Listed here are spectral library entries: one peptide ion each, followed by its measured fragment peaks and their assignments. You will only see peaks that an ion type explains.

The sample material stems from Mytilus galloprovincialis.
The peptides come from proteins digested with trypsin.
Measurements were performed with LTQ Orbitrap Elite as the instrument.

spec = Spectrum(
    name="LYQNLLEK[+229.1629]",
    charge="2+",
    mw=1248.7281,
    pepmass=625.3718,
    ms2=[(101.070, 17, "immonium Q"), (136.076, 79, "immonium Y"), (200.139, 10, "internal NL-CO"), (228.135, 6, "internal NL"), (230.171, 71, "whole tag"), (243.109, 17, "internal QN"), (249.160, 38, "a2"), (277.155, 9, "b2"), (292.130, 19, "internal YQ"), (376.276, 66, "y1"), (405.216, 7, "b3"), (406.173, 6, "internal YQN"), (487.310, 12, "y2-H2O"), (505.319, 89, "y2"), (618.404, 100, "y3"), (731.486, 24, "y4"), (828.506, 7, "y5-NH3"), (845.531, 39, "y5"), (956.566, 11, "y6-NH3"), (973.585, 10, "y6")]
)
Match confidence: 99%